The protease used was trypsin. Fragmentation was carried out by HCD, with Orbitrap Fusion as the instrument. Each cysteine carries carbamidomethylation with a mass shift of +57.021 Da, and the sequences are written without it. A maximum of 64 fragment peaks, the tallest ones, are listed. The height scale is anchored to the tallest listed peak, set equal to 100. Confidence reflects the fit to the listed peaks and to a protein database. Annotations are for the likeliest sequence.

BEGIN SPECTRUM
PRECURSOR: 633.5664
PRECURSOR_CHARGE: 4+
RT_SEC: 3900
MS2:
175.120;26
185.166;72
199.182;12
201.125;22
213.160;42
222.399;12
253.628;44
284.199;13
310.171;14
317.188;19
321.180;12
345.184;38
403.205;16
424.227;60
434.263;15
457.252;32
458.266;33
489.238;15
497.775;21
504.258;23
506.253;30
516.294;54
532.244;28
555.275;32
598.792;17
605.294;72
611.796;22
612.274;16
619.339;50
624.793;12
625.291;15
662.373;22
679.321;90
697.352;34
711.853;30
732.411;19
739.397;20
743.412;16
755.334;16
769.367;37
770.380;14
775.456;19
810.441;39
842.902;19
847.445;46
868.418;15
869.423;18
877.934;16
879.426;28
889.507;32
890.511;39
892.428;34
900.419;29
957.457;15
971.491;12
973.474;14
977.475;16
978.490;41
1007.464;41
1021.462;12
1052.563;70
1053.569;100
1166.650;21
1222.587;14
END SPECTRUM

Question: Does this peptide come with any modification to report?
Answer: No reportable modification.

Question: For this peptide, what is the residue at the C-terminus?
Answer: Arginine, i.e. R.

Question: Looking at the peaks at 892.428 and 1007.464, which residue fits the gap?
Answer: The gap comes to 115.036. The residue that fits is aspartate (D), residue mass 115.027.

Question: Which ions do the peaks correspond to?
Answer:
175.120,y1 +R
403.205,y3 +NN
532.244,y4 +E
679.321,y5 +F
892.428,y7 +NV
1007.464,y8 +D
1222.587,y10 +SK
611.796,y10^2+
711.853,y12^2+ +SL
769.367,y13^2+ +D
842.902,y14^2+ +F
900.419,y15^2+ +D
506.253,b4
253.628,b4^2+
619.339,b5 +L
310.171,b5^2+
732.411,b6 +L
847.445,b7 +D
424.227,b7^2+
555.275,b9^2+ +FD
598.792,b10^2+ +S
868.418,b15-18^2+

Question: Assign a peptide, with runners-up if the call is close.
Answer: HRPDLLDFDSLSKDNVFENNR - high
Further peaks fit a co-eluting peptide: VLYNLEVLSSK/2 at m/z 632.86, with b2 213.160, y3 321.180, y4 434.263, y6 662.373, y7 775.456, y8 889.507, y9 1052.563